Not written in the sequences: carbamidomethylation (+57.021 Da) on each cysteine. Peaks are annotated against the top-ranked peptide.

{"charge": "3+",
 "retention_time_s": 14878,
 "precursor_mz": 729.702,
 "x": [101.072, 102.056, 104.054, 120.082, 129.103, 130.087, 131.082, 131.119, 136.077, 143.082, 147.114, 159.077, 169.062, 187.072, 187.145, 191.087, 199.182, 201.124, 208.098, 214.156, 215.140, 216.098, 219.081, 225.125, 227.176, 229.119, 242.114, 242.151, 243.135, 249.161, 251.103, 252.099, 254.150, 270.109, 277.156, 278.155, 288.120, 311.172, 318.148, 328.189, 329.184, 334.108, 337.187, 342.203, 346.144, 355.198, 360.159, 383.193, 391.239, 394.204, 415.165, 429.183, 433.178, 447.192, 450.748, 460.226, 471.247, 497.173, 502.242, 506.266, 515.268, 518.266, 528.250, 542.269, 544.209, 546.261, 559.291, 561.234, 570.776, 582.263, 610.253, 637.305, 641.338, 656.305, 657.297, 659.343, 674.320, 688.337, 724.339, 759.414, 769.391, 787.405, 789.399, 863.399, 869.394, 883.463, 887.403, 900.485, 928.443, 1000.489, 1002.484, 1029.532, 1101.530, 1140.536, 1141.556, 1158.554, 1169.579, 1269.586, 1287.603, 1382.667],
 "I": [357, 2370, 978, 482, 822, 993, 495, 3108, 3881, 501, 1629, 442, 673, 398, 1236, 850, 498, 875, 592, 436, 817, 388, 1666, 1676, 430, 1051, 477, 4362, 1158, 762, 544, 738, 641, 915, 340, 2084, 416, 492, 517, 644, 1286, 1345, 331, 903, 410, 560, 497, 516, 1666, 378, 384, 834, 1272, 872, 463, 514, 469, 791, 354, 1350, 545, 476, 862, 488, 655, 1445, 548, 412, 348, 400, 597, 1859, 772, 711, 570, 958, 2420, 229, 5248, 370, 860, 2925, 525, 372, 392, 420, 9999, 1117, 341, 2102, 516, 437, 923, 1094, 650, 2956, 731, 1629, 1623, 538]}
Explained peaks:
m/z 147.114: y1+ +K
m/z 278.155: y2+ +M
m/z 391.239: y3+ +L
m/z 506.266: y4+ +D
m/z 637.305: y5+ +M
m/z 724.339: y6+ +S
m/z 887.403: y7+ +Y
m/z 1000.489: y8+ +L
m/z 1101.530: y9+ +T
m/z 1158.554: y10+ +G
m/z 1287.603: y11+ +E
m/z 242.151: b2+ +LQ
m/z 329.184: b3+ +S
m/z 460.226: b4+ +M
m/z 559.291: b5+ +V
m/z 674.320: b6+ +D
m/z 787.405: b7+ +L
m/z 900.485: b8+ +L
m/z 1029.532: b9+ +E
m/z 129.103: y1-H2O+
m/z 130.087: y1-NH3+
m/z 869.394: y7-H2O+
m/z 1140.536: y10-H2O+
m/z 570.776: y10-H2O++
m/z 1269.586: y11-H2O+
m/z 1382.667: y12-H2O+
m/z 225.125: b2-NH3+
m/z 311.172: b3-H2O+
m/z 542.269: b5-NH3+
m/z 656.305: b6-H2O+
m/z 657.297: b6-NH3+
m/z 769.391: b7-H2O+
m/z 883.463: b8-NH3+
m/z 214.156: a2+
m/z 759.414: a7+
m/z 131.082: internal-GT-CO
m/z 159.077: internal-GT
m/z 169.062: internal-EG-H2O
m/z 187.072: internal-EG
m/z 187.145: internal-TL-CO
m/z 191.087: internal-SM-CO
m/z 199.182: internal-LL-CO
m/z 201.124: internal-DL-CO
m/z 215.140: internal-TL
m/z 216.098: internal-QS
m/z 219.081: internal-SM
m/z 227.176: internal-LL
m/z 229.119: internal-DL
m/z 243.135: internal-LE
m/z 249.161: internal-LY-CO
m/z 251.103: internal-YS
m/z 270.109: internal-EGT-H2O
m/z 277.156: internal-LY
m/z 288.120: internal-EGT
m/z 318.148: internal-SMV
m/z 328.189: internal-VDL
m/z 334.108: internal-SMD
m/z 342.203: internal-DLL
m/z 346.144: internal-MVD
m/z 360.159: internal-MDL
m/z 433.178: internal-SMVD
m/z 447.192: internal-SMDL
m/z 471.247: internal-DLLE
m/z 497.173: internal-YSMD
m/z 101.072: immonium Q
m/z 102.056: immonium E
m/z 104.054: immonium M
m/z 136.077: immonium Y
Peptide call: LQSMVDLLEGTLYSMDLMK
Confidence: 0.99
Modified residues: none | Calculated mass: 2186.0673 Da | Matched intensity: 81% | From protein: Olfactomedin-like protein 2A (OLFML2A, Q68BL7) | Organism: Homo sapiens | Neutral mass: 2186.084 Da | Order taken from the database: L1-Q2

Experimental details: The sample analysed here came from Homo sapiens. Sample details: material: cell line; clinical group: cervical cancer; strain: ME180. The sample was digested using trypsin. The data were collected using HCD fragmentation.